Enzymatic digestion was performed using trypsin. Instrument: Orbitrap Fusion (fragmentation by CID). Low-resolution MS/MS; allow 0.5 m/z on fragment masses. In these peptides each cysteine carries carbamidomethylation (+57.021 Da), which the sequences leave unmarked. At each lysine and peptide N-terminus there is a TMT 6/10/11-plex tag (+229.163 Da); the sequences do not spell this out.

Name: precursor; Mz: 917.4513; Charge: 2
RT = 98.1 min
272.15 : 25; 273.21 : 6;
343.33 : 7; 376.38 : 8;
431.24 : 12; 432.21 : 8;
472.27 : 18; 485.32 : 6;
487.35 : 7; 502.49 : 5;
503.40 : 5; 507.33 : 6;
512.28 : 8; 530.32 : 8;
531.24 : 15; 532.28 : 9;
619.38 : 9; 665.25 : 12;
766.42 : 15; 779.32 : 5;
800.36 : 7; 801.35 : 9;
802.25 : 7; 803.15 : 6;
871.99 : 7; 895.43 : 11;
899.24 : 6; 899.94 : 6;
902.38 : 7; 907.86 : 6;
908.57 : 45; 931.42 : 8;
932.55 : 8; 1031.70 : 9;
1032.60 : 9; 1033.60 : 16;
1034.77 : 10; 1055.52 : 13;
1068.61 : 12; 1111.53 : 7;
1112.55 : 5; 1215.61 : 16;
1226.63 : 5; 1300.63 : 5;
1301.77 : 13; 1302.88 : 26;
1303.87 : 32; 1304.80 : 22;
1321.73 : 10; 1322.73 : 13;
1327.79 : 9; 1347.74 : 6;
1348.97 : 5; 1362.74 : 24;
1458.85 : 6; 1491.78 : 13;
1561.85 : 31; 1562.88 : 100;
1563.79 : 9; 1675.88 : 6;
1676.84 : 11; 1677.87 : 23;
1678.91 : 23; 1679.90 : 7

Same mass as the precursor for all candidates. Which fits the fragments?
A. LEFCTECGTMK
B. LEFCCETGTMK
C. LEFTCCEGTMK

The answer is B. The b and y ion matches total 14 for A, 17 for B and 12 for C.

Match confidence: 99%
What each peak is: 343.33: b1, 376.38: y1, 472.27: b2, 507.33: y2, 619.38: b3, 665.25: y4, 766.42: y5, 779.32: b4, 895.43: y6, 908.57: prec-H2O²⁺, 1055.52: y7, 1068.61: b6, 1215.61: y8, 1226.63: b8, 1327.79: b9, 1362.74: y9, 1458.85: b10, 1491.78: y10